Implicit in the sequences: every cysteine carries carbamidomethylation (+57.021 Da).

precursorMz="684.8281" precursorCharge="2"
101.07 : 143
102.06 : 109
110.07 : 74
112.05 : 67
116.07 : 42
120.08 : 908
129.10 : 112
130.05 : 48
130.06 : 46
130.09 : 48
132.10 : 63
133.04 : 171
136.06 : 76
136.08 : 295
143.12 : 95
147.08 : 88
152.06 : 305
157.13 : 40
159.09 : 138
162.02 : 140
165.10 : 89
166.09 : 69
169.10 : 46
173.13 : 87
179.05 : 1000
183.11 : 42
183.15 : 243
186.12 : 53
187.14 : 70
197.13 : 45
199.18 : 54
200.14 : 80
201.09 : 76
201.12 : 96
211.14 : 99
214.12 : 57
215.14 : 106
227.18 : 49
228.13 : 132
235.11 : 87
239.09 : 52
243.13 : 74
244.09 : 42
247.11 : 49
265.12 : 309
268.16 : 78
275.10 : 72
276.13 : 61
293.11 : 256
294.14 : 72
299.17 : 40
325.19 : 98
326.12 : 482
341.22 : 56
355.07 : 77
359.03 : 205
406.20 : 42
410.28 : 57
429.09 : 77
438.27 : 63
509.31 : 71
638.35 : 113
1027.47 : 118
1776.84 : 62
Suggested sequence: EYLPIGGLAEFC
Est. probability: 0.60
Matched peaks: y1 at 179.05, immonium F at 120.08, y2 at 326.12, a2 at 265.12, immonium Y at 136.08, b2 at 293.11, internal-LP-CO at 183.15, immonium C(cam) at 133.04, internal-IGG at 228.13, a1 at 102.06, internal-LP at 211.14, internal-PIGG at 325.19, internal-PIG at 268.16, internal-AE at 201.09, b2-H2O at 275.10, internal-PIGGLA at 509.31, internal-PIGGL at 438.27, internal-IGGL at 341.22, b3 at 406.20, internal-GGLA at 299.17

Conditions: This sample is of Mus musculus origin. Recorded for this sample: strain: NOD; material: pancreatic islets. The protease used was trypsin. Instrument = timsTOF. Processing: isotope clusters collapsed and converted to charge 1; other peaks left as measured.